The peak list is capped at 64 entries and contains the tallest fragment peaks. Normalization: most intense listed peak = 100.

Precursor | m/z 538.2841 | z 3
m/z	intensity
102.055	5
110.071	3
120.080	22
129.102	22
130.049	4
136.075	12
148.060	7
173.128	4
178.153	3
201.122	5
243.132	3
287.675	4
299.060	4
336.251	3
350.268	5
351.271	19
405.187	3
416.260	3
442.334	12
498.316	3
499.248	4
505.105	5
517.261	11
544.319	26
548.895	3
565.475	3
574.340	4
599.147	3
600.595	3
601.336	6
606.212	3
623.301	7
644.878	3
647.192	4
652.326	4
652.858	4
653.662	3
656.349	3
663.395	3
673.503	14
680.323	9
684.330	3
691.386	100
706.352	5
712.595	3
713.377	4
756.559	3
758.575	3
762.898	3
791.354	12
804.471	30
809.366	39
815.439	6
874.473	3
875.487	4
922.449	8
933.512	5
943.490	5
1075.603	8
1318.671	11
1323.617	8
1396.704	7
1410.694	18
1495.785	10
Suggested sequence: DAKTTYEIFQRGLA [99%]
Modifications: none | Chemical formula: C72H113N19O23 | Calculated mass: 1611.8257 Da | Source protein: Long-chain-fatty-acid--CoA ligase (ACSL5, A0AAA9U1A1) | Protein's organism: Bos taurus | Neutral mass: 1611.830 Da | Stretches of unproven order: D1-T5, R11-G12, L13-A14
What each peak is:
y4	416.260
y5 +Q	544.319
y6 +F	691.386
y7 +I	804.471
y8 +E	933.512
b5	517.261
b6 +Y	680.323
b7 +E	809.366
b7 2+	405.187
b8 +I	922.449
b12	1410.694
b5-H2O	499.248
b7-H2O	791.354
a6	652.326
int EI	243.132
Imm-E	102.055
Imm-F	120.080
Imm-Y	136.075

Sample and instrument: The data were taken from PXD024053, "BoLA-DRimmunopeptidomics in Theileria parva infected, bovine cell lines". The sample was taken from Bos taurus. The peptides went into the measurement without being digested by a protease.